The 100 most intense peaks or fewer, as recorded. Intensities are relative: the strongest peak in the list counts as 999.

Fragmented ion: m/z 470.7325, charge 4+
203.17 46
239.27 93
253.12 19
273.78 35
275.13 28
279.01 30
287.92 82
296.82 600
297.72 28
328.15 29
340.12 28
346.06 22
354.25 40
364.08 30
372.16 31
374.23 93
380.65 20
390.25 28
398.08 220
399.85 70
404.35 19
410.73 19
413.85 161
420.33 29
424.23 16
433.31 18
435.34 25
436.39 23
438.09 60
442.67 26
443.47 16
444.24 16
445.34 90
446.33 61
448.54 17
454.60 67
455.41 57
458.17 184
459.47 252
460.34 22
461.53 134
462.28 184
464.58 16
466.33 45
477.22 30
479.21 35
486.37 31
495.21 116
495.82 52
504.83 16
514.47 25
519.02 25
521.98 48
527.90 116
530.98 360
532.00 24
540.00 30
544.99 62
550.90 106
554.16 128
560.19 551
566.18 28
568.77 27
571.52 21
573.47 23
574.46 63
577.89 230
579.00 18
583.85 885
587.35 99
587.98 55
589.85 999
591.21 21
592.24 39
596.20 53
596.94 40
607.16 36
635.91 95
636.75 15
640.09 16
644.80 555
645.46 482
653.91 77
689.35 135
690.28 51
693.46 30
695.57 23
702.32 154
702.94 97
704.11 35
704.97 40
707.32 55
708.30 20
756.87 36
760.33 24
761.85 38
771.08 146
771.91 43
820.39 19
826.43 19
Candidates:
  (+229.16)-SGVTDHYALDDHHAL: 0.99
Theoretical neutral mass: 1878.9063 Da
Matched intensity: 49%
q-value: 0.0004
Termini: one end was not made by the enzyme
Fragment annotation: 203.17: y2, 340.12: y3, 477.22: y4, 239.27: y4 2+, 592.24: y5, 296.82: y5 2+, 707.32: y6, 527.90: y9 2+, 398.08: y10 3+, 374.23: b2, 689.35: b5, 413.85: b6 2+, 495.21: b7 2+, 530.98: b8 2+, 644.80: b10 2+, 702.32: b11 2+, 771.08: b12 2+, 560.19: b13 3+, 583.85: b14 3+, 635.91: b10-H2O 2+, 445.34: a3, 587.35: b9 2+ or y10-H2O 2+, 690.28: b5 iso1, 708.30: y6 iso1

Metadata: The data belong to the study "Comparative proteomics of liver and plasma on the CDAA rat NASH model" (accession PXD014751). Sample origin: Rattus norvegicus. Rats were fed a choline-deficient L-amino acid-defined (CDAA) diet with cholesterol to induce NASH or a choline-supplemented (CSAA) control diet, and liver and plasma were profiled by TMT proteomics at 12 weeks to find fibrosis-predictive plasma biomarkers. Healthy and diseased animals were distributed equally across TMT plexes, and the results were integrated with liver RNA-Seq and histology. The sample: strain: Han Wistar (RjHan:WI); time: 12 weeks on diet; diet: CDAA and CSAA animals mixed in one TMT plex. The protein sample was treated with trypsin for digestion. Note that the data were acquired on Orbitrap Fusion Lumos with CID fragmentation. Fragment tolerance: 0.5 m/z.